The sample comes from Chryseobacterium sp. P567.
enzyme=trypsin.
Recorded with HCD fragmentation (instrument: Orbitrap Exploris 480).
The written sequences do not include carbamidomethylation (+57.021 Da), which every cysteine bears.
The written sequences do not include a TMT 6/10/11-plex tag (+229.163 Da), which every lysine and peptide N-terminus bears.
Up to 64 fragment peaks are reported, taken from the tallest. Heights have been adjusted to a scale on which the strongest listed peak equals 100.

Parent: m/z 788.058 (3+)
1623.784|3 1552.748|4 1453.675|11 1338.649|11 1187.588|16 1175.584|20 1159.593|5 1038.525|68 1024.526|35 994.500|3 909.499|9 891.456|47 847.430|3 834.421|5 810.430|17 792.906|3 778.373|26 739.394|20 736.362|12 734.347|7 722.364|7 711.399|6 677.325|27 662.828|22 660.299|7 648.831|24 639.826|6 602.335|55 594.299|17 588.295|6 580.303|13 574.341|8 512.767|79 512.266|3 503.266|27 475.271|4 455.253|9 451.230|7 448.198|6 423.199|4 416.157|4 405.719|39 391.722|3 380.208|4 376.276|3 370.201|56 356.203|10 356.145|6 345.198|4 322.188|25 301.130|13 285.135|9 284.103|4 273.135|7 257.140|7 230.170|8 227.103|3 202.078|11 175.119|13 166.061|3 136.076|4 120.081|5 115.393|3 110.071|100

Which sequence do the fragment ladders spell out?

The precursor ion at m/z 788.058 carries charge 3+, so its neutral mass is 2361.152 Da.

y series (read from the C-terminus; start 19.018, water plus a proton):
y1 175.119: +156.101 = R
y2 322.188: +147.069 = F
y3 451.230: +129.042 = E
y5 677.325: +226.095 = possibly E + P (order not shown)
y6 778.373: +101.048 = T
y7 891.456: +113.083 = L/I
y8 1038.525: +147.069 = F
y9 1175.584: +137.059 = H
y10 1338.649: +163.065 = Y
y11 1453.675: +115.026 = D
y12 1552.748: +99.073 = V
y13 1623.784: +71.036 = A
Delta mass, final y ion to intact peptide (MH+): 738.38 = an unresolved gap

b-ion ladder, read starting at the N-terminus, from a single proton (1.007):
b ion 503.266: +502.259 = possibly C(+57.02) + L/I, or S + W, after taking off the terminal +229.16 (order not shown)
b ion 602.335: +99.069 = V
b ion 739.394: +137.059 = H
b ion 810.430: +71.036 = A
b ion 909.499: +99.069 = V
b ion 1024.526: +115.027 = D
b ion 1187.588: +163.062 = Y

Combined: <502.259>VHAVDYHFLT<226.095>EFR. These steps give only the mass of each gap. L stands for leucine or isoleucine, which have the same mass.

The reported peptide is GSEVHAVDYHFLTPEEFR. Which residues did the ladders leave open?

(tmt)-GSE accounts for the 502.259 gap (calc. 502.259).
PE accounts for the 226.095 gap (calc. 226.095).
Whole peptide: calculated 2361.159 Da, measured 2361.152.

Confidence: very strong, 99%
Ion assignments: imm. H 110.071, imm. F 120.081, imm. Y 136.076, y1 175.119, internal PE 227.103, cleaved tag 230.170, internal HF-CO 257.140, internal YH-CO 273.135, internal HF 285.135, internal YH 301.130, y2 322.188, internal PEE 356.145, b5^2 370.201, b6^2 405.719, internal DYH 416.157, internal HAVD 423.199, internal YHF 448.198, y3 451.230, b7^2 455.253, a3 475.271, b3 503.266, b8^2 512.767, a4 574.341, y9^2 588.295, b9^2 594.299, b4 602.335, y5-NH3 660.299, b10^2 662.828, y5 677.325, a5 711.399, b11^2 736.362, b5 739.394, y6 778.373, b12^2 792.906, b6 810.430, b13-H2O^2 834.421, y7 891.456, b7 909.499, b8 1024.526, y8 1038.525, a9 1159.593, y9 1175.584, b9 1187.588, y10 1338.649, y11 1453.675, y12 1552.748, y13 1623.784